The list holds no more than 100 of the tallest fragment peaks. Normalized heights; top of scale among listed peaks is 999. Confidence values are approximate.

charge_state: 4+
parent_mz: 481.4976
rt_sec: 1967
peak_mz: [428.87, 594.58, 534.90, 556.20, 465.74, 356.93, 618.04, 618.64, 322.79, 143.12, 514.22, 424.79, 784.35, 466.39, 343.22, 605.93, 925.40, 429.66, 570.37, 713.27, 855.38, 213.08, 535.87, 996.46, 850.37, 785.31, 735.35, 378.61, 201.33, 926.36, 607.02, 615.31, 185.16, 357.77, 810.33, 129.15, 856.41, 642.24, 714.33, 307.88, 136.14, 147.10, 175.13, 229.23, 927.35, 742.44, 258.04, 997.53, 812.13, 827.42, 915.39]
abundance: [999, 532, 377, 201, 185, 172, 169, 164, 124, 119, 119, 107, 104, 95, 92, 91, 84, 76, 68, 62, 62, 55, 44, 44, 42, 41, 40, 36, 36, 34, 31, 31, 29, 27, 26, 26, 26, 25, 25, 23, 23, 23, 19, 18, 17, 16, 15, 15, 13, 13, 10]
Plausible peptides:
- AADERGLAAPDPDLERAR	almost certain, 99%
Modified residues: none; Molecular formula: C79H131N27O29; Calculated mass: 1921.9606 Da; Error: +0.4 ppm; Intensity explained: 48%; Cleavages seen: 8 of 17; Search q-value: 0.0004; Source protein: Testis-specific Y-encoded-like protein 5 (Tspyl5, Q69ZB3)
Matched peaks: 175.13: y1; 322.79: y5++; 534.90: y9++; 570.37: y10++; 605.93: y11++; 556.20: y15+++; 594.58: y16+++; 618.04: y17+++; 143.12: b2; 258.04: b3; 713.27: b7; 784.35: b8; 855.38: b9; 514.22: y4-NH3; 356.93: y9+++ or b7++; 714.33: b7 isotope; 785.31: b8 isotope

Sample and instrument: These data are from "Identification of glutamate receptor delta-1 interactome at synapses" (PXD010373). The analysed material came from Mus musculus. The study maps proteins that bind the glutamate receptor delta-1 (GluD1) at developing synapses, to explain how it organises inhibitory synapses. GluD1 was immunoprecipitated from synaptic membrane fractions of postnatal day 15 mouse brains in three independent replicates, each compared with a control pull-down using total rabbit IgG. Sample conditions: strain: Swiss; material: brain synaptic membrane fraction; time: postnatal day 15; extract: immunoprecipitation, on-bead tryptic digest. Protease for the digest: trypsin. Setup: Orbitrap Fusion Lumos, HCD. MS2 resolution: low (0.5 m/z tolerance).